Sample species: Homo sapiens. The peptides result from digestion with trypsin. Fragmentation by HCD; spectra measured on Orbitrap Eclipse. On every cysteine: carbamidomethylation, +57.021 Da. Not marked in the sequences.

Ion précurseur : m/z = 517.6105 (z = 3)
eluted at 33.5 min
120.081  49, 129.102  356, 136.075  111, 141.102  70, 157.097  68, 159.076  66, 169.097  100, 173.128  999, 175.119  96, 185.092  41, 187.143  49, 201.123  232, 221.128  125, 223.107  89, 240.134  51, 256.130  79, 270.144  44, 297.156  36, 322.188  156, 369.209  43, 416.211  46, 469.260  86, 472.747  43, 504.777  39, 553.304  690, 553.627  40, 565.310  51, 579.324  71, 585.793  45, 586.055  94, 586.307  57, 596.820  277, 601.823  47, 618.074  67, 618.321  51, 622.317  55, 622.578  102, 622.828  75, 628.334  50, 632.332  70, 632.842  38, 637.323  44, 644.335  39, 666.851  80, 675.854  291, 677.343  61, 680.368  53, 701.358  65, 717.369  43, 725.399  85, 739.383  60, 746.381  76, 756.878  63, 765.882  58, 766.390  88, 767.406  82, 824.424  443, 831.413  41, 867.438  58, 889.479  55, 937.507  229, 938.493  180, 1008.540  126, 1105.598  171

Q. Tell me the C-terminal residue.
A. Residue: arginine (R).

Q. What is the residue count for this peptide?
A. 15 residues in total.

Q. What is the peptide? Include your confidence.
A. SLSASPALGSTKEFR
ID confidence: 0.99
Other candidates: none close

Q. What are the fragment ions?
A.
immonium F 120.08
PA-CO internal 141.10
SP-CO internal 157.10
SA internal 159.08
PA internal 169.10
a2 173.13
y1 175.12
SP internal 185.09
b2 201.12
ASP internal 256.13
b3-H2O 270.14
y2 322.19
y8++ 469.26
y9++ 504.78
y10++ 553.30
y4 579.32
y11++ 596.82
y12++ 632.33
y13-H2O++ 666.85
y13++ 675.85
y5 680.37
y6 767.41
y7 824.42
y8 937.51
y9 1008.54
y10 1105.60

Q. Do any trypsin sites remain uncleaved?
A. Cleavage was missed after K12, for a total of 1.